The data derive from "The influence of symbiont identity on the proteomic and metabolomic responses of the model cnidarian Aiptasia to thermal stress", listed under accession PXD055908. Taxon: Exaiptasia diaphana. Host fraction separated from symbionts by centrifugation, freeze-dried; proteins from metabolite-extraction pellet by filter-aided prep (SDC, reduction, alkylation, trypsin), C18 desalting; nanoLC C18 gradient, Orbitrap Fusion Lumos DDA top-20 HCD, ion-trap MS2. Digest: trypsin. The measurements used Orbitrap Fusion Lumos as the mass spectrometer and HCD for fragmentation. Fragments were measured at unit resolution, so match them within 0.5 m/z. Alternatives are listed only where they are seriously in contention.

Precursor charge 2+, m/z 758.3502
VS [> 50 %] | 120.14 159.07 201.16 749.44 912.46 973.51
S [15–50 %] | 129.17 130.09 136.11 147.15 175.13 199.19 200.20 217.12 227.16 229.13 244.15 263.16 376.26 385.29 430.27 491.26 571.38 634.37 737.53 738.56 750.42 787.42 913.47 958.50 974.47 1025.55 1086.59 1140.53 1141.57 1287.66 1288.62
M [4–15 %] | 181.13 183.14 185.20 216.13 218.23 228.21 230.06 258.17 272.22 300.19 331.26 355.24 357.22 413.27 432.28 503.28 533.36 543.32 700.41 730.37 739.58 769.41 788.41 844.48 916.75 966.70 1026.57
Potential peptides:
#1 DIFDLYDTTGAER | secure
Precursor error: -2.0 ppm
Matched intensity: 40%
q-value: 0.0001
Source protein: EF-hand domain-containing protein (A0A913XLK2)
Position in protein: 16-28
Fragment ions:
y1: 175.13
y4: 432.28
y5: 533.36
y6: 634.37
y8: 912.46
y9: 1025.55
y10: 1140.53
y11: 1287.66
b2: 229.13
b3: 376.26
b4: 491.26
b10: 1141.57
y3-H2O: 357.22
a2: 201.16
F immonium: 120.14
Y immonium: 136.11
y8 13C: 913.47
y9 13C: 1026.57
y11 13C: 1288.62